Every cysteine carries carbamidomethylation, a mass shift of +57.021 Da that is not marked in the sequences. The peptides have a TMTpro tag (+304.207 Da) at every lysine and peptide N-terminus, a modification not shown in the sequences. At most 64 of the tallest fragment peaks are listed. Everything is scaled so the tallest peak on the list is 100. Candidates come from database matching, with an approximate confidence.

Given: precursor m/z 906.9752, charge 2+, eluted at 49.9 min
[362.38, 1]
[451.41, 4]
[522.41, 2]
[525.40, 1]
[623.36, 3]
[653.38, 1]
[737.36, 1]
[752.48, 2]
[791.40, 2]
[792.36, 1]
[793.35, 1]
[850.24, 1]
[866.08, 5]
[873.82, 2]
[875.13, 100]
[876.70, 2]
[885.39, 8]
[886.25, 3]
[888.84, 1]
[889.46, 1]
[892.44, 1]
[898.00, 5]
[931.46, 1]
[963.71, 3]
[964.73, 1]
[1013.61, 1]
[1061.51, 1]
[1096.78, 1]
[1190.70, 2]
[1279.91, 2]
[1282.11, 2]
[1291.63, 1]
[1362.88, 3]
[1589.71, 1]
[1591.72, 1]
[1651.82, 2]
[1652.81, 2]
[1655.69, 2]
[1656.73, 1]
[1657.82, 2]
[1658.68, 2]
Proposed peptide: GYQM(ox)NFETAK
Match probability: 90%
Modified residues: oxidation on M4
Intensity explained: 12%
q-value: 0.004
From protein: Non-selective voltage-gated ion channel VDAC1 (VDAC1, P21796)
Protein positions: 152-161
Species: Homo sapiens
Observed mass: 1811.936 Da
Peptide ends: one end was not made by the enzyme
Matched peaks:
* 898.00 = p-H2O++
* 451.41 = y1
* 623.36 = y3
* 522.41 = y2
* 1190.70 = b7
* 752.48 = y4
* 1291.63 = b8
* 1061.51 = b6

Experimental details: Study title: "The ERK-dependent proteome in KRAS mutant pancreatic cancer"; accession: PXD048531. Origin (species): Homo sapiens. Recorded for this sample: material: cultured cells; health: pancreatic ductal adenocarcinoma (KRAS mutant); extract: total peptides (global proteome); multiplexed conditions: SCH772984 1 uM vs vehicle (DMSO), 1 h and 24 h; fraction: 8. The protein sample was treated with trypsin for digestion. Instrument: Orbitrap Fusion Lumos (fragmentation by CID). Fragments were measured at unit resolution, so match them within 0.5 m/z.